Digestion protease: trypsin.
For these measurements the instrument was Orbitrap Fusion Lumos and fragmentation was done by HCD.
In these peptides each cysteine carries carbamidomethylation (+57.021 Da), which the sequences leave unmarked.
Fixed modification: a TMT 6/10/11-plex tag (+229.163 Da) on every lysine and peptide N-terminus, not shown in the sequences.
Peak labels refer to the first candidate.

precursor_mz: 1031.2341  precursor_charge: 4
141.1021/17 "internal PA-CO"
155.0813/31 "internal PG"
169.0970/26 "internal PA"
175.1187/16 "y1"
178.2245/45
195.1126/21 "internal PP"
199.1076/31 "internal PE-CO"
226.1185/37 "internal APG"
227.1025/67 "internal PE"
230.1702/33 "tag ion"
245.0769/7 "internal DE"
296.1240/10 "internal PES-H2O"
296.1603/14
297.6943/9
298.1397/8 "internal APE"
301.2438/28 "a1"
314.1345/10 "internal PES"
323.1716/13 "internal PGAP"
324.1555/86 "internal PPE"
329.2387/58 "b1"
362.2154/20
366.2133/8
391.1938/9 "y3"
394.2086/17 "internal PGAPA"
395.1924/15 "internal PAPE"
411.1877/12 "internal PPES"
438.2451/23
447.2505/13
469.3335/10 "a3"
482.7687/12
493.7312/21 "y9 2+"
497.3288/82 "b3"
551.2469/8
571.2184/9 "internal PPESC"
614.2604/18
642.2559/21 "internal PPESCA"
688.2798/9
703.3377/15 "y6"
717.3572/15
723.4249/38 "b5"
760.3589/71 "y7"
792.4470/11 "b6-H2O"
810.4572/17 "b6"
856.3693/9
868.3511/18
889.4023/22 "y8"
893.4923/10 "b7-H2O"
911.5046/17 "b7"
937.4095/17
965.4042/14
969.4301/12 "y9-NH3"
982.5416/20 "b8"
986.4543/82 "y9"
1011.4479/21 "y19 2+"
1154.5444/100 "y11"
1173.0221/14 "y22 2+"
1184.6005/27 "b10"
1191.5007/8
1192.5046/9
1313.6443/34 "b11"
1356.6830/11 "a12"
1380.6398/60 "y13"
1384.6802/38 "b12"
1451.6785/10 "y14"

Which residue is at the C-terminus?
Arginine, written R.

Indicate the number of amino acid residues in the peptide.
Residue count: 39.

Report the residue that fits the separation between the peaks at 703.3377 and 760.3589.
The spacing comes out at 57.0212. That corresponds to glycine (G), residue mass 57.0215.

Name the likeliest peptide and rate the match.
VPAPESTASDEAPGAPAPPEPPESCAPEPAPEGPSQSER [99%]